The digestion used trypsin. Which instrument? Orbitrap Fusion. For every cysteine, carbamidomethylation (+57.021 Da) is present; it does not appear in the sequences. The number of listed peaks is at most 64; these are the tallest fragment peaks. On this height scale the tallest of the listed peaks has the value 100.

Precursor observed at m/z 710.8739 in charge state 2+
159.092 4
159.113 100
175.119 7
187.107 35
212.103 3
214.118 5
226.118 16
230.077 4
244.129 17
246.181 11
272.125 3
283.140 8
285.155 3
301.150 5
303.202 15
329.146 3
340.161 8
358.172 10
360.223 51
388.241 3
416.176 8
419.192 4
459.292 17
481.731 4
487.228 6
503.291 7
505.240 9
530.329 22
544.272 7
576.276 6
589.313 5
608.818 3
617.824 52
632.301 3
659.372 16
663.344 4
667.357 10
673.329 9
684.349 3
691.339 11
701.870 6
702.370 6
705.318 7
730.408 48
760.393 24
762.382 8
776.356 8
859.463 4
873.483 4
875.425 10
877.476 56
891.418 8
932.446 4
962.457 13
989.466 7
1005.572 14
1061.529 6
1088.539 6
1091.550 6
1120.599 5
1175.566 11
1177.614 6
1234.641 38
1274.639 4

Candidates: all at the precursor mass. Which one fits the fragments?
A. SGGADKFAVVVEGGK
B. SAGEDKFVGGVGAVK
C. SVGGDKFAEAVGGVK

Candidate C, SVGGDKFAEAVGGVK.

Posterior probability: 99%
Explained peaks: 246.181 = y_2 +VK | 303.202 = y_3 +G | 360.223 = y_4 +G | 459.292 = y_5 +V | 530.329 = y_6 +A | 659.372 = y_7 +E | 730.408 = y_8 +A | 877.476 = y_9 +F | 1005.572 = y_10 +K | 503.291 = y_10++ | 1120.599 = y_11 +D | 1177.614 = y_12 +G | 589.313 = y_12++ | 1234.641 = y_13 +G | 617.824 = y_13++ | 667.357 = y_14++ +V | 187.107 = b_2 +SV | 244.129 = b_3 +G | 301.150 = b_4 +G | 416.176 = b_5 +D | 544.272 = b_6 +K | 691.339 = b_7 +F | 762.382 = b_8 +A | 891.418 = b_9 +E | 962.457 = b_10 +A | 481.731 = b_10++ | 1061.529 = b_11 +V | 1175.566 = b_13 +GG | 1274.639 = b_14 +V | 859.463 = y_9-H2O | 608.818 = y_13-H2O++ | 226.118 = b_3-H2O | 283.140 = b_4-H2O | 673.329 = b_7-H2O | 159.113 = a_2 | 663.344 = a_7 | 701.870 = precursor-H2O++ | 214.118 = internal-VGG | 230.077 = internal-GGD | 272.125 = internal-AEA | 285.155 = internal-AVGG | 329.146 = internal-VGGD | 358.172 = internal-GGDK | 419.192 = internal-FAEA | 702.370 = precursor-H2O++ 13C